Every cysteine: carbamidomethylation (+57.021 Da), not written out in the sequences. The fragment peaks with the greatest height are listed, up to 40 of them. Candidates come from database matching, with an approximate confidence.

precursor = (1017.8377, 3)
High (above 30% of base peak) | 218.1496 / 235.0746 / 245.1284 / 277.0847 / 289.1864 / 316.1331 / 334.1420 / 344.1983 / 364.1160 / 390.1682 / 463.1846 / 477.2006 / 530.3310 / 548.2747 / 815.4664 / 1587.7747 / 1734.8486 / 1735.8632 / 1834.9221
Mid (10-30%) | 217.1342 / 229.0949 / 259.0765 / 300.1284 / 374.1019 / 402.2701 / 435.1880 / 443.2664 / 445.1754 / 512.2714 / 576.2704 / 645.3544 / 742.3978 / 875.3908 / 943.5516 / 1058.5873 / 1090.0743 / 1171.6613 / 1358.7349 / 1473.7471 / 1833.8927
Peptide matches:
* VSM[Oxidation]ELGGNAPFVVFDDADLDKAVDGALAAK	99%
Modified residues: oxidation on M3
Calculated mass: 3050.4907 Da
Backbone bonds with an ion: 16 of 29
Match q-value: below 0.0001
Neutral mass: 3050.491 Da
Peak identities:
217.1342	internal-PF-28
218.1496	y2
229.0949	internal-GGN
235.0746	internal-SM[Oxidation]
245.1284	internal-PF
259.0765	internal-M[Oxidation]E-18
277.0847	internal-M[Oxidation]E
289.1864	y3
300.1284	internal-GGNA
316.1331	b3-18
334.1420	b3
344.1983	internal-PFV
364.1160	internal-SM[Oxidation]E
390.1682	internal-M[Oxidation]EL
402.2701	y4
435.1880	a4
443.2664	internal-PFVV
445.1754	b4-18
463.1846	b4
477.2006	internal-SM[Oxidation]EL
512.2714	b5-64
530.3310	y6
548.2747	a5
576.2704	b5
645.3544	y7
815.4664	y9
875.3908	b9
943.5516	y10
1058.5873	y11
1171.6613	y12
1587.7747	y16
1734.8486	y17
1735.8632	y17 isotope
1833.8927	y18

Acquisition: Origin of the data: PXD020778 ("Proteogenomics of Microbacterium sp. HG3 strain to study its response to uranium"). The sample under study is from Microbacterium sp. Sample details: strain: HG3. The sample was digested using trypsin. Run on Q Exactive HF.